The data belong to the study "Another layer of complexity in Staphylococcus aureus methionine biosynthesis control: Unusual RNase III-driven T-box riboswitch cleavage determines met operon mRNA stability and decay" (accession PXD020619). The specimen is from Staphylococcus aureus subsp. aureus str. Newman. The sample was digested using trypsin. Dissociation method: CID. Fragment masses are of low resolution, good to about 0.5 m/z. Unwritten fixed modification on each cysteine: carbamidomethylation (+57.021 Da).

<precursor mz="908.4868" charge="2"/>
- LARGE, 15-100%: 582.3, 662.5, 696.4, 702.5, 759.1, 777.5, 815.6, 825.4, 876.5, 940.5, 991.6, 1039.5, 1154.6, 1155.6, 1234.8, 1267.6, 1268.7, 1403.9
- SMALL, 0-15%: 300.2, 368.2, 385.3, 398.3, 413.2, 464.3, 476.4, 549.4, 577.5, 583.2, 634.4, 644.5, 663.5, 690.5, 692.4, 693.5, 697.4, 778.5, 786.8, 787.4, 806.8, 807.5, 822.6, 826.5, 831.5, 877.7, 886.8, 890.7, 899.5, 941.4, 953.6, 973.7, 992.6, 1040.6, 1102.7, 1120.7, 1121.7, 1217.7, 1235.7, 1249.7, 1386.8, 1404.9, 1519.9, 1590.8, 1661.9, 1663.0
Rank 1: ADILK(+8)LDVDENPSTAAK(+8) [99%]
Calculated monoisotopic mass: 1814.9597 Da; Error: -0.3 ppm; Share of listed intensity explained: 93%; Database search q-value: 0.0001; Neutral mass: 1814.959 Da
Fragment matches: b(3)+ = 300.2, a(4)+ = 385.3, y(4)+ = 398.3, b(4)+ or y(8)++ = 413.2, b(5)+ = 549.4, y(6)+ = 582.3, y(6)+ isotope = 583.2, b(6)-H2O+ = 644.5, b(6)+ = 662.5, b(6)+ isotope = 663.5, y(13)-H2O++ = 693.5, y(7)+ = 696.4, y(7)+ isotope = 697.4, y(13)++ = 702.5, y(14)++ = 759.1, b(7)+ = 777.5, b(7)+ isotope = 778.5, y(8)-H2O+ = 807.5, y(15)++ = 815.6, y(8)+ = 825.4, y(8)+ isotope = 826.5, b(8)+ = 876.5, b(8)+ isotope = 877.7, p-H2O++ = 899.5, y(9)+ = 940.5, y(9)+ isotope = 941.4, b(9)-H2O+ = 973.7, b(9)+ = 991.6, b(9)+ isotope = 992.6, y(10)+ = 1039.5, y(10)+ isotope = 1040.6, b(10)-H2O+ = 1102.7, b(10)+ = 1120.7, b(10)+ isotope = 1121.7, y(11)+ = 1154.6, y(11)+ isotope = 1155.6, b(11)-NH3+ = 1217.7, b(11)+ = 1234.8, b(11)+ isotope = 1235.7, y(12)-H2O+ = 1249.7, y(12)+ = 1267.6, y(12)+ isotope = 1268.7, y(13)-NH3+ = 1386.8, y(13)+ = 1403.9, y(13)+ isotope = 1404.9, b(14)+ = 1519.9, b(15)+ = 1590.8, b(16)+ = 1661.9, b(16)+ isotope = 1663.0